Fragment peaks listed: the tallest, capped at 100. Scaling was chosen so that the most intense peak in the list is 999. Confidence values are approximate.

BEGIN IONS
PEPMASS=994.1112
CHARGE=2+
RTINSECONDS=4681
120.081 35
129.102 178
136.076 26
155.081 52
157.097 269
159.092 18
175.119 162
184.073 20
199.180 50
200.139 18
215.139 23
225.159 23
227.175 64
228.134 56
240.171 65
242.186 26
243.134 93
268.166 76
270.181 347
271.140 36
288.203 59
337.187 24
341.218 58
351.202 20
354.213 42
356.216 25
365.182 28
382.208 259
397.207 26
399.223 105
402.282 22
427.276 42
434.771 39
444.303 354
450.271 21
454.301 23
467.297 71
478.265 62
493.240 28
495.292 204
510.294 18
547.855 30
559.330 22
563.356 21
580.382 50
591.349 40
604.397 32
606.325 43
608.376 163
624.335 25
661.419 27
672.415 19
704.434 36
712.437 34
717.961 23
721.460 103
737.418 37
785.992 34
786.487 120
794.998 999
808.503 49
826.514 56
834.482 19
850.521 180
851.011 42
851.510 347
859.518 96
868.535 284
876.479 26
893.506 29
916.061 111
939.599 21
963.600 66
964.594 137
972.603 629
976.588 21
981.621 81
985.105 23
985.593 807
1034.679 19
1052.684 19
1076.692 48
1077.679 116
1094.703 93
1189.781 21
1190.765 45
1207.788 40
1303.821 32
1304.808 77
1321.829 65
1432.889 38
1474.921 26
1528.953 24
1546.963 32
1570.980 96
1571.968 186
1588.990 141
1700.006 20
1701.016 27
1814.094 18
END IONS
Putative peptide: (carb)-ILEPGLNILIPVLDRIR [0.99]
Explained intensity: 78% | Cleavages seen: 14 of 16 | Organism: Homo sapiens
Fragment matches: a1 at 129.102; PG internal at 155.081; b1 at 157.097; y1 at 175.119; IL-CO internal at 199.180; LN-CO internal at 200.139; LE-CO internal at 215.139; IL internal at 227.175; LN internal at 228.134; a2 at 242.186; LE internal at 243.134; PGL internal at 268.166; b2 at 270.181; y2 at 288.203; LNI internal at 341.218; PGLN internal at 382.208; LEPG internal at 397.207; b3 at 399.223; y3-NH3 at 427.276; y3 at 444.303; LNIL internal at 454.301; b4-H2O at 478.265; PGLNI internal at 495.292; y9++ at 547.855; y4 at 559.330; y10++ at 604.397; PGLNIL internal at 608.376; y11++ at 661.419; y5 at 672.415; y12++ at 717.961; y14-H2O++ at 785.992; y14-NH3++ at 786.487; y14++ at 794.998; y15-NH3++ at 851.011; y7-NH3 at 851.510; y15++ at 859.518; y7 at 868.535; b8-NH3 at 876.479; b8 at 893.506; y16++ at 916.061; y8-H2O at 963.600; y8-NH3 at 964.594; y8 at 981.621; parent-H2O++ at 985.105; parent-NH3++ at 985.593; y9-H2O at 1076.692; y9-NH3 at 1077.679; y9 at 1094.703; y10-H2O at 1189.781; y10-NH3 at 1190.765; y10 at 1207.788; y11-H2O at 1303.821; y11-NH3 at 1304.808; y11 at 1321.829; y13-NH3 at 1474.921; y14-H2O at 1570.980; y14-NH3 at 1571.968; y14 at 1588.990; b15 at 1700.006; y15-NH3 at 1701.016; y16-NH3 at 1814.094

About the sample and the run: The sample originates from Homo sapiens. Conditions of this sample: clinical group: histologically normal; time: adult; material: natural killer cells; extract: basic reversed-phase peptide fractionation; method: basic reversed-phase fractionation, LTQ Orbitrap Elite; fraction: 15. Protease for the digest: trypsin. Note that fragmentation was by HCD.